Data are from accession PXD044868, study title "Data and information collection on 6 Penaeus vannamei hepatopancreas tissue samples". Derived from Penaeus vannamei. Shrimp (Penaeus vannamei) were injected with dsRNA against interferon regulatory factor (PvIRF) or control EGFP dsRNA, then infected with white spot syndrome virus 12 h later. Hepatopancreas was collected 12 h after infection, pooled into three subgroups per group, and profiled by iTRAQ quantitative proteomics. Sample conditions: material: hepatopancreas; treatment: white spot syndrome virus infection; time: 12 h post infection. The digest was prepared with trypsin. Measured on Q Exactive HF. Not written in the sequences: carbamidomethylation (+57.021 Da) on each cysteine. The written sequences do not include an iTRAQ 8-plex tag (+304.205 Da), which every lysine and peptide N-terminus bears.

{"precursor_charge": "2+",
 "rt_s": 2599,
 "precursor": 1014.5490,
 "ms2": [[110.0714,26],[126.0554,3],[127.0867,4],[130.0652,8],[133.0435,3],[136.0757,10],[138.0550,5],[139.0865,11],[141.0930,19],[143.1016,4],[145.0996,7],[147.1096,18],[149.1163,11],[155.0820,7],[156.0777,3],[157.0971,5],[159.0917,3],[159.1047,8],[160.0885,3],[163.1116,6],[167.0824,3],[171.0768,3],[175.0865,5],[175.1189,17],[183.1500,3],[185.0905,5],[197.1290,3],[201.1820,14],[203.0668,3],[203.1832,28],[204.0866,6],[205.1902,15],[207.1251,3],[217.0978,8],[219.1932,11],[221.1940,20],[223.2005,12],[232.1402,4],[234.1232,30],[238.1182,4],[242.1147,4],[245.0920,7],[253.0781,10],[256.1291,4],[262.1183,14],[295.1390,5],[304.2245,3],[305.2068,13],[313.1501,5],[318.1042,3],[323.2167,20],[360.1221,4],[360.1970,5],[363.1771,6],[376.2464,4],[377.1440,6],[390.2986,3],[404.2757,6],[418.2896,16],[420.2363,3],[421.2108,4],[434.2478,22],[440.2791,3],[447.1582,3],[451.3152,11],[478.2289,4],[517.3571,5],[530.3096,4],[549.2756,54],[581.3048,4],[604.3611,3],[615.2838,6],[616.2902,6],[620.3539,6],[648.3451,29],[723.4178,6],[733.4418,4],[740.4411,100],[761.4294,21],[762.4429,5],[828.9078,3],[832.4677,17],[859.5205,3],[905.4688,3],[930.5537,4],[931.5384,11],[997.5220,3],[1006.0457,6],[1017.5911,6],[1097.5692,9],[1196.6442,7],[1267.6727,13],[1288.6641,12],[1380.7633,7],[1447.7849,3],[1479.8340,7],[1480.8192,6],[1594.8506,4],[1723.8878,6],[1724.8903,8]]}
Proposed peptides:
  EDVIAVNQDPLGIQGR: very high, 99%
Chemical formula: C80[13C]7H146N25[15N]O29; Precursor error: -5.9 ppm; Explained intensity: 40%; Peptide ends: one end was not made by the enzyme; Order not shown by the fragments: N7-D9, P10-L11, G12-I13
Assigned peaks: 175.1189 [y1], 232.1402 [y2], 360.1970 [y3], 530.3096 [y5], 740.4411 [y7], 1097.5692 [y10], 1196.6442 [y11], 1267.6727 [y12], 1380.7633 [y13], 1479.8340 [y14], 1594.8506 [y15], 434.2478 [b1], 549.2756 [b2], 648.3451 [b3], 761.4294 [b4], 832.4677 [b5], 931.5384 [b6], 1288.6641 [b9], 723.4178 [y7-NH3], 1480.8192 [b11-H2O], 620.3539 [a3], 733.4418 [a4], 1006.0457 [parent-NH3++]